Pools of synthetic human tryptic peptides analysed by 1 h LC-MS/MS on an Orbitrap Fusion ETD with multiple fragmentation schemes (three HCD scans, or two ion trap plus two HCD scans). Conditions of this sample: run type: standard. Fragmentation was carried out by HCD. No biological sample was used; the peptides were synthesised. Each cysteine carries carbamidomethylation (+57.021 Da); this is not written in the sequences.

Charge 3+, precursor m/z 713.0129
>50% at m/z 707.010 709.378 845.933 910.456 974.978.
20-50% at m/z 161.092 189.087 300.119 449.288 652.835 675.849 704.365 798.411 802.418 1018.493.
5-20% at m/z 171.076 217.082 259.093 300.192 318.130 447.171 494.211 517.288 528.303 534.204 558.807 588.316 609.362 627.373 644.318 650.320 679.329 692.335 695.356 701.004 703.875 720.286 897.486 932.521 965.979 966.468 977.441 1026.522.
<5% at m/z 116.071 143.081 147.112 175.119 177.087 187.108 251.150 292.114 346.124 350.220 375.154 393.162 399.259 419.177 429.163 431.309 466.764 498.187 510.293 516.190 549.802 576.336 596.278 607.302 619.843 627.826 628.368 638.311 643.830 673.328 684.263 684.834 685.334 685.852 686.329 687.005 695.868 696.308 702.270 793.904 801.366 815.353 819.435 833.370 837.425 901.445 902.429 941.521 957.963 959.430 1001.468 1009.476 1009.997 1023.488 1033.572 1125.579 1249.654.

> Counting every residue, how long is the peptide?
Number of residues: 17.

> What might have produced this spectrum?
TSEESWIEQQMLEDKKR
How sure: 0.99

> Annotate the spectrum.
y1 (175.12); y3 (431.31); y9^2 (588.32); y10^2 (652.84); y11^2 (709.38); y12^2 (802.42); y13^2 (845.93); y14^2 (910.46); y14^3 (607.30); y15^2 (974.98); y15^3 (650.32); y16^2 (1018.49); y16^3 (679.33); b2 (189.09); b3 (318.13); b4 (447.17); b5 (534.20); b6 (720.29); b7 (833.37); y10-H2O^2 (643.83); y10-NH3^2 (644.32); y12-NH3^2 (793.90); y13-NH3^2 (837.43); y14-H2O^2 (901.45); y15-H2O^2 (965.98); y15-NH3^2 (966.47); b2-H2O (171.08); b3-H2O (300.12); b4-H2O (429.16); b5-H2O (516.19); b6-H2O (702.27); b7-H2O (815.35); a2 (161.09); a4 (419.18); p-H2O^3 (707.01); internal SE (217.08); internal EE (259.09); internal SEE (346.12)